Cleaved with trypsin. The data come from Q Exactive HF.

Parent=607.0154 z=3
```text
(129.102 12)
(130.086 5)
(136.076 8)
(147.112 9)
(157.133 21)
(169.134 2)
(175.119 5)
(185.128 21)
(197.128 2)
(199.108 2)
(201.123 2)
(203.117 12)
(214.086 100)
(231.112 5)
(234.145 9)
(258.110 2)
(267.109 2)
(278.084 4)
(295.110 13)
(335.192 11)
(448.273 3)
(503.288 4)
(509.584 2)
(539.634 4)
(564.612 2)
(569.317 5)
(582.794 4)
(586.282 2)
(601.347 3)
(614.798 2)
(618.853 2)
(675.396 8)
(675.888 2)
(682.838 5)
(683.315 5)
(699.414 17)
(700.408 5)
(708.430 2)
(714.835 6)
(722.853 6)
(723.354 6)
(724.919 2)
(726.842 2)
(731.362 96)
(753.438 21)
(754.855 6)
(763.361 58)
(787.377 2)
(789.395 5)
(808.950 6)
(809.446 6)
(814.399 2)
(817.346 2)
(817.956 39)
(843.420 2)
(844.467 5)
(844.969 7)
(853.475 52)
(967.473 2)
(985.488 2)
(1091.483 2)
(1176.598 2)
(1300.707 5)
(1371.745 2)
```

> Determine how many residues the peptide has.
Number of residues: 16.

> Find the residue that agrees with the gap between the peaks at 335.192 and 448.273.
The separation is 113.081, consistent with leucine or isoleucine (L/I) at residue mass 113.084.

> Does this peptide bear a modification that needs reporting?
Modifications to report: none.

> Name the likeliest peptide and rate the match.
* IAEGVIKREDLFITSK (confident)

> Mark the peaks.
y1-H2O at 129.10, y1-NH3 at 130.09, y1 at 147.11, a2 at 157.13, b2 at 185.13, y2 at 234.15, AEG internal at 258.11, y3 at 335.19, y4 at 448.27, y15 3+ at 569.32, precursor-NH3 3+ at 601.35, y10 2+ at 618.85, y11 2+ at 675.40, y6 at 708.43, y12 2+ at 724.92, y13 2+ at 753.44, y14-H2O 2+ at 808.95, y14-NH3 2+ at 809.45, y14 2+ at 817.96, y15-H2O 2+ at 844.47, y15-NH3 2+ at 844.97, y15 2+ at 853.48, b12 at 1371.75